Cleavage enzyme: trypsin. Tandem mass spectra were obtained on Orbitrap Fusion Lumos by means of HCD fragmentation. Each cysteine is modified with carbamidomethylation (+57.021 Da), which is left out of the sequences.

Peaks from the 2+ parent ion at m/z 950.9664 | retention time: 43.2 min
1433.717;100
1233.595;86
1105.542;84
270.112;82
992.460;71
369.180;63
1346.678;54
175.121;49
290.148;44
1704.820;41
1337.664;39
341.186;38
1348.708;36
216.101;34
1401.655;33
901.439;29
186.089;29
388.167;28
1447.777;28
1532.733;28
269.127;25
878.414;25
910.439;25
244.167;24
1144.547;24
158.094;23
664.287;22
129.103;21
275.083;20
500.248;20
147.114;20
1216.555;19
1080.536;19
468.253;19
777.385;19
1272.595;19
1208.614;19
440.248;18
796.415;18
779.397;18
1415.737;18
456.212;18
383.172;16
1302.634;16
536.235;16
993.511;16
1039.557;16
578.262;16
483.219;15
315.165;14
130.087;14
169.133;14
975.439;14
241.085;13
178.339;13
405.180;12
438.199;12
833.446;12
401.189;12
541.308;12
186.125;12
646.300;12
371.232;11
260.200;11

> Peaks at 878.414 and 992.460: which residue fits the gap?
The peaks are 114.046 apart, matching asparagine (N) with residue mass 114.043.

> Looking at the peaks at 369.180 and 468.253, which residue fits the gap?
The peaks are 99.073 apart, matching valine (V) with residue mass 99.068.

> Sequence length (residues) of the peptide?
The peptide is 17 residues long.

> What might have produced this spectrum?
{"VPGDVSLQINTLQMDDR": "90%"}

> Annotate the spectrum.
158.094 y1-NH3 | 169.133 a2 | 175.121 y1 | 216.101 int. NT | 270.112 int. PGD | 290.148 y2 | 341.186 a4 | 369.180 b4 | 405.180 y3 | 456.212 int. PGDVS | 468.253 b5 | 664.287 y5 | 779.397 b8-NH3 | 796.415 b8 | 878.414 y7 | 901.439 y16 2+ | 975.439 y8-NH3 | 992.460 y8 | 1105.542 y9 | 1216.555 y10-NH3 | 1233.595 y10 | 1346.678 y11 | 1348.708 b13-NH3 | 1433.717 y12 | 1704.820 y15

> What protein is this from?
V-set and immunoglobulin domain containing 4 (Vsig4, F6TUL9), residues 92 to 108.

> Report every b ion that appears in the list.
b4, b5 and b8.